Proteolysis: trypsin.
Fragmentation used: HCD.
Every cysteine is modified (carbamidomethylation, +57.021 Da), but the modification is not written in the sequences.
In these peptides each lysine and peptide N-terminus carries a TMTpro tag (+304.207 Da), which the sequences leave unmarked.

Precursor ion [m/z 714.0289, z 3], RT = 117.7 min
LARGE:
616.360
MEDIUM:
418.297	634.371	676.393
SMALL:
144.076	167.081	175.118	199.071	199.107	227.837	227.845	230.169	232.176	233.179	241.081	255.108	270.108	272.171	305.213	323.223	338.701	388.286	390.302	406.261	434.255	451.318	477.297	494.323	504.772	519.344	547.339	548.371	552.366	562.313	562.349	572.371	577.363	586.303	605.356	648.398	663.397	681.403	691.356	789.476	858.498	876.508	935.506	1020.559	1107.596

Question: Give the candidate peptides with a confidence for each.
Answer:
* TAQALSSGSGS[Phospho]QETK - 90%
* TAQALSSGS[Phospho]GSQETK - 5%
Same sequence; the site is what is uncertain.

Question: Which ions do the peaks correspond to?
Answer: b4 at 676.393 | whole tag at 305.213 | y2 at 552.366 | b3 at 605.356 | y3 at 681.403 | y1 at 451.318 | b5 at 789.476 | b2 at 477.297 | b1 at 406.261 | b6 at 876.508 | y6-H3PO4 at 935.506 | a4 at 648.398 | b8 at 1020.559 | b9 at 1107.596 | y3-H2O at 663.397 | b6-H2O at 858.498 | a3 at 577.363

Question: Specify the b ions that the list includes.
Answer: b1, b2, b3, b4, b5, b6, b8 and b9.

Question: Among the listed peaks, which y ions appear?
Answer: y1, y2 and y3.